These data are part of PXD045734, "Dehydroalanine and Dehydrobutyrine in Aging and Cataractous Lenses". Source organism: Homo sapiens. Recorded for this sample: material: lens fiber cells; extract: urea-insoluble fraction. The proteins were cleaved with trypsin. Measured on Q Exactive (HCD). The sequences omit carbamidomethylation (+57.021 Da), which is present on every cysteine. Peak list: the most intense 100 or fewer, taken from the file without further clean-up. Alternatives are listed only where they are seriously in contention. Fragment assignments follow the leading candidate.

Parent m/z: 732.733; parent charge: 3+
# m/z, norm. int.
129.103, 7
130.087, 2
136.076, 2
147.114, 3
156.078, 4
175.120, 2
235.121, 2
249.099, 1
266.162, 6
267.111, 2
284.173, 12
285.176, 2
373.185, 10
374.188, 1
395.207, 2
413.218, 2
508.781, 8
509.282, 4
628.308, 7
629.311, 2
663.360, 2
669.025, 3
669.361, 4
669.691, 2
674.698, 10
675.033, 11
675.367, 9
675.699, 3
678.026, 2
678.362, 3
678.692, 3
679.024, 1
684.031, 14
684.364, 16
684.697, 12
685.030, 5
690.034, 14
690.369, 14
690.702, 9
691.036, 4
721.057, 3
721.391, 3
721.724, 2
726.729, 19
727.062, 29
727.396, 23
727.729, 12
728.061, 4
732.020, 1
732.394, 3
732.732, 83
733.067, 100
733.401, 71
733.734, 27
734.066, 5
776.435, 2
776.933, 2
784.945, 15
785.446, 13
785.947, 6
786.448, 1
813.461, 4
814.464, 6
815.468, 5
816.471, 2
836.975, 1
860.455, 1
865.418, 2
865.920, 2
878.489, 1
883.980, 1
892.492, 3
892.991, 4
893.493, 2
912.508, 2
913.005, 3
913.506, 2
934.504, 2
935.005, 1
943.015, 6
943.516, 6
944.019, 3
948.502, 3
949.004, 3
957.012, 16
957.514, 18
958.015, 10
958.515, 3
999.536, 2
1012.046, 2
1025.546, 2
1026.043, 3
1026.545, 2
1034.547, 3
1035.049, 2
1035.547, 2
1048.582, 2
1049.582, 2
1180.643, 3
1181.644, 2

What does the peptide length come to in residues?
A total of 19 residues.

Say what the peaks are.
precursor^3 iso1 733.067, precursor^3 732.732, precursor^3 iso2 733.401, precursor-NH3^3 727.062, precursor^3 iso3 733.734, precursor-NH3^3 iso1 727.396, precursor-H2O^3 726.729, b17^2 iso1 957.514, b17^2 957.012, b14^2 784.945, b14^2 iso1 785.446, precursor-NH3^3 iso2 727.729, y2 284.173, b3 373.185, b17^2 iso2 958.015, b9^2 508.781, y1-H2O 129.103, y5 628.308, y2-H2O 266.162, b14^2 iso2 785.947, precursor-NH3^3 iso3 728.061, b9^2 iso1 509.282, b16^2 iso1 892.991, b18^2 iso1 1026.043, b17-NH3^2 948.502, b17^2 iso3 958.515, b16^2 892.492, b17-NH3^2 iso1 949.004, y16^2 iso1 913.005, y1 147.114, y10 1180.643, y16^2 912.508, b14-NH3^2 776.435, b18^2 1025.546, y5 iso1 629.311, b16^2 iso2 893.493, y10 iso1 1181.644, b18^2 iso2 1026.545, internal-EH 267.111, b14-NH3^2 iso1 776.933, y2 iso1 285.176, y16^2 iso2 913.506, y3-H2O 395.207, y1-NH3 130.087, b9-NH3 999.536, y3 413.218, b14^2 iso3 786.448, b8 860.455, internal-EH-H2O 249.099, b3 iso1 374.188, b16-NH3^2 883.980

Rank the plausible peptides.
RTDSLSSLRPIKVDSQEHK
Certainty: firm

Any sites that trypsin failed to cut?
Missed cleavages: 2; C-terminal to R1 and K12.

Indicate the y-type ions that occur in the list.
y1, y2, y3, y5, y10 and y16.